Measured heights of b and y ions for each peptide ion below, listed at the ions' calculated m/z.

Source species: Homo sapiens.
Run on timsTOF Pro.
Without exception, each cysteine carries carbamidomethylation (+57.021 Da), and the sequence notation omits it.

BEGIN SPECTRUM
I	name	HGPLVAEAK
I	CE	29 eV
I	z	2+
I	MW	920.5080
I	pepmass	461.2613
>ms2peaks
[218.150,69] [y2]
[405.224,31] [b4]
[418.230,67] [y4]
[504.293,61] [b5]
[517.298,100] [y5]
[575.330,56] [b6]
[704.373,27] [b7]
[727.435,62] [y7]
[775.410,39] [b8]
[784.456,26] [y8]
END SPECTRUM

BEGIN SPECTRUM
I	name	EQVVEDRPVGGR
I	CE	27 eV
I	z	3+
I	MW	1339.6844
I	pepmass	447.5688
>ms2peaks
[321.196,54] [y6^2]
[378.709,36] [y7^2]
[388.230,39] [y4]
[443.230,100] [y8^2]
[485.283,35] [y5]
[492.765,93] [y9^2]
[542.299,78] [y10^2]
END SPECTRUM

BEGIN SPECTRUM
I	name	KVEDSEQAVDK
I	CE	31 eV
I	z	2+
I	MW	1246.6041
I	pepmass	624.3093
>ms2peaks
[262.140,100] [y2]
[361.208,51] [y3]
[472.240,46] [b4]
[560.304,81] [y5]
[776.378,53] [y7]
[887.411,40] [b8]
[891.405,36] [y8]
[1020.448,7] [y9]
[1119.516,14] [y10]
END SPECTRUM

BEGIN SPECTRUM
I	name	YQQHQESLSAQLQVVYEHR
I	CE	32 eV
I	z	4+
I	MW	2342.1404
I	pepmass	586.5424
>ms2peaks
[312.178,59] [y2]
[407.678,73] [b6^2]
[420.188,35] [b3]
[441.220,50] [y3]
[451.194,69] [b7^2]
[551.252,52] [b9^2]
[557.247,20] [b4]
[586.315,32] [y9^2]
[604.284,85] [y4]
[621.833,100] [y10^2]
[703.352,15] [y5]
[765.407,76] [y13^2]
[802.421,53] [y6]
[814.348,53] [b6]
[930.479,45] [y7]
[1014.464,58] [b8]
[1016.492,29] [b17^2]
[1043.563,17] [y8]
[1101.496,22] [b9]
[1172.533,58] [b10]
[1329.691,17] [y11]
END SPECTRUM

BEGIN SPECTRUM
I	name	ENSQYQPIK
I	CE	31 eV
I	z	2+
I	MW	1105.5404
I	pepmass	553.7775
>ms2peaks
[331.125,81] [b3]
[357.250,100] [y3]
[648.372,29] [y5]
[776.430,45] [y6]
[863.462,43] [y7]
[960.442,73] [b8]
[977.505,41] [y8]
END SPECTRUM

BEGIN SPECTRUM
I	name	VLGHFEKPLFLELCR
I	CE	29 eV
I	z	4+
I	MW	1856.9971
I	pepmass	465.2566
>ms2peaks
[335.150,42] [y2]
[407.240,61] [b4]
[448.234,63] [y3]
[524.286,47] [y8^2]
[577.276,100] [y4]
[584.829,56] [b10^2]
[588.334,43] [y9^2]
[641.371,61] [b11^2]
[683.351,51] [b6]
[690.360,37] [y5]
[811.446,23] [b7]
[837.429,43] [y6]
[950.513,72] [y7]
[1047.566,35] [y8]
END SPECTRUM

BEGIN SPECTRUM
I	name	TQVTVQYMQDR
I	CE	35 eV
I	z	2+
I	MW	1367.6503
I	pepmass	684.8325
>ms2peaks
[230.114,60] [b2]
[329.182,33] [b3]
[418.204,23] [y3]
[430.230,3] [b4]
[529.298,38] [b5]
[549.245,20] [y4]
[712.308,26] [y5]
[840.367,100] [y6]
[939.435,41] [y7]
[1040.483,89] [y8]
[1139.551,36] [y9]
END SPECTRUM

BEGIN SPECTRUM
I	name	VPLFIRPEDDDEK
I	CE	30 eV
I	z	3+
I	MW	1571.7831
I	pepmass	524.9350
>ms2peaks
[276.155,54] [y2]
[310.213,32] [b3]
[391.182,36] [y3]
[506.209,48] [y4]
[632.296,100] [y10^2]
[688.838,74] [y11^2]
[737.365,47] [y12^2]
[847.332,30] [y7]
[1116.517,11] [y9]
[1263.585,4] [y10]
END SPECTRUM

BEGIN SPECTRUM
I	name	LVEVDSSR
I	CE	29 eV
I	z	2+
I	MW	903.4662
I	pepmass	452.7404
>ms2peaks
[342.202,17] [b3]
[349.183,19] [y3]
[464.210,23] [y4]
[563.278,100] [y5]
[692.321,41] [y6]
[791.389,25] [y7]
END SPECTRUM